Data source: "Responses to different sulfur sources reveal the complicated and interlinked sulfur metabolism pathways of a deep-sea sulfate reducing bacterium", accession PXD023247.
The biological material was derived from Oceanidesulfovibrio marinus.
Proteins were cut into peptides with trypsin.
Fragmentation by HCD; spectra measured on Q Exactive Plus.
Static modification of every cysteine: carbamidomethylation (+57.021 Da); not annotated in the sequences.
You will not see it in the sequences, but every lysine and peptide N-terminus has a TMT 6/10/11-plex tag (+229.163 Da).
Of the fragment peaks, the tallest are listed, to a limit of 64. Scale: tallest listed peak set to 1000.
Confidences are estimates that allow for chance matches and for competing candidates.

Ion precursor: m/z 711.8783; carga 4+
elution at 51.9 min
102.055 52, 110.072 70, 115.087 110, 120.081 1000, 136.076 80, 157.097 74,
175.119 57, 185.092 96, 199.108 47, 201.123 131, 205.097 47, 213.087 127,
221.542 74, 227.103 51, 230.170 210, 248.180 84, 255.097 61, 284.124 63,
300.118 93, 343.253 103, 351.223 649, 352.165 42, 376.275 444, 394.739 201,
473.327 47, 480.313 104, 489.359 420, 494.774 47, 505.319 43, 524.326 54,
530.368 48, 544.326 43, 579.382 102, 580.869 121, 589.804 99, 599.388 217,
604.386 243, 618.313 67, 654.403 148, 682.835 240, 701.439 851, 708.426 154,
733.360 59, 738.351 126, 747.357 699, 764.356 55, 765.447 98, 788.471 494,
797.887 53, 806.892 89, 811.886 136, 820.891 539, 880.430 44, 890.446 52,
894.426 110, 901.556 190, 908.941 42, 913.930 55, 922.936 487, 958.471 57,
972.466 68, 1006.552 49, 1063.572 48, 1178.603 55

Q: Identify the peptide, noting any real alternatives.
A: LHVEGPGSGN(+0.98)GEEFFGVISPDLK
Conf.: 0.98

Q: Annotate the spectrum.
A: 376.275 (y1 +K); 489.359 (y2 +L); 604.386 (y3 +D); 701.439 (y4 +P); 351.223 (y4²⁺); 788.471 (y5 +S); 394.739 (y5²⁺); 901.556 (y6 +I); 343.253 (b1 +L); 480.313 (b2 +H); 579.382 (b3 +V); 708.426 (b4 +E); 765.447 (b5 +G); 1006.552 (b8 +PGS); 1063.572 (b9 +G); 1178.603 (b10 +N(+0.98)); 589.804 (b10²⁺); 618.313 (b11²⁺ +G); 682.835 (b12²⁺ +E); 747.357 (b13²⁺ +E); 820.891 (b14²⁺ +F); 894.426 (b15²⁺ +F); 922.936 (b16²⁺ +G); 972.466 (b17²⁺ +V); 494.774 (b8-H2O²⁺); 738.351 (b13-H2O²⁺); 811.886 (b14-H2O²⁺); 913.930 (b16-H2O²⁺); 157.097 (internal GV); 185.092 (internal SP); 201.123 (internal IS); 205.097 (internal FG); 213.087 (internal PD); 284.124 (internal EGP); 300.118 (internal SPD); 352.165 (internal FFG); 102.055 (immonium E); 110.072 (immonium H); 120.081 (immonium F); 230.170 (cleaved tag)

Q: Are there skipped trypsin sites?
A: Count: 0.

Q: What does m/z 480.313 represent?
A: That peak, m/z 480.313, is b2: the first 2 residues (LH), charge 1+.